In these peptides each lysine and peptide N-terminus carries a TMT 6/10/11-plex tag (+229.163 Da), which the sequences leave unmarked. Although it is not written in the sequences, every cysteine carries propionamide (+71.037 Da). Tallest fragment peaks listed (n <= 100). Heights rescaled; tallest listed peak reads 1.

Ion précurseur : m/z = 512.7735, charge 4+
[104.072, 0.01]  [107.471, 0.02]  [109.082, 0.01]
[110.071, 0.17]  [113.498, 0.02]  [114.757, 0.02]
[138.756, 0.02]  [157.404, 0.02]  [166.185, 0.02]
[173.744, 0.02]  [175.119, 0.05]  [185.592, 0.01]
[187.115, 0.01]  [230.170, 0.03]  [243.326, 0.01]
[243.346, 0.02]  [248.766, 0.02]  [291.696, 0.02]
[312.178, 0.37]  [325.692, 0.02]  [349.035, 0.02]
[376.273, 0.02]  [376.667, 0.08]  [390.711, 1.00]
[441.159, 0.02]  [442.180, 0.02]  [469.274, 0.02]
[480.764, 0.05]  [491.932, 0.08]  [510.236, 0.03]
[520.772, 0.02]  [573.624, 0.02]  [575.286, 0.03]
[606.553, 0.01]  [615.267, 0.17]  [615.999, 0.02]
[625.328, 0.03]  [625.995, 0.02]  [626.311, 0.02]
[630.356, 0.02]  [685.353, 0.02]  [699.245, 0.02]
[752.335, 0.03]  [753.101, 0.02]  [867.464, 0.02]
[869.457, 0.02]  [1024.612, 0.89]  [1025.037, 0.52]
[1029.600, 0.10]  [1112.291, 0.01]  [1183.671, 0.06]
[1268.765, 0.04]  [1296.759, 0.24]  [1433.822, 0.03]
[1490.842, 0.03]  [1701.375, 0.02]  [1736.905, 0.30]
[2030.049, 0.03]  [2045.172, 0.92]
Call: DTEPKPGLHGMDHR
Assignment confidence: secure
Competing matches: none close
Modifications: only the fixed ones
Molecular formula: C82[13C]8H144N24[15N]2O26S
Calculated mass: 2047.0675 Da
Source protein: IQ motif and SEC7 domain-containing protein 1 (Iqsec1, Q8R0S2)
Species: Mus musculus
Measured neutral mass: 2047.065 Da
Order not fixed by the main ion series: D1-E3, P4-K5, P6-G7, M11-D12
Interpreted peaks:
110.071: imm(H)
175.119: y1
230.170: intact tag
312.178: y2
376.667: y6++
441.159: int. HGMD
491.932: y11+++
575.286: b3
615.267: y5
625.328: b13+++
752.335: y6
1029.600: b5
1183.671: b7
1268.765: a8
1296.759: b8
1433.822: b9
1490.842: b10
1736.905: b12

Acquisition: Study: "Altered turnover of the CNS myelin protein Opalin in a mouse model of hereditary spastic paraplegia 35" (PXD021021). Sampled organism(s): Mus musculus. Sample conditions: material: brain myelin; mixed conditions: wild type and FA2H knockout at 6, 13 and 17 months. Peptides were generated by digestion with trypsin. Measured on LTQ Orbitrap Velos. Processing: isotope clusters collapsed and converted to charge 1; other peaks left as measured.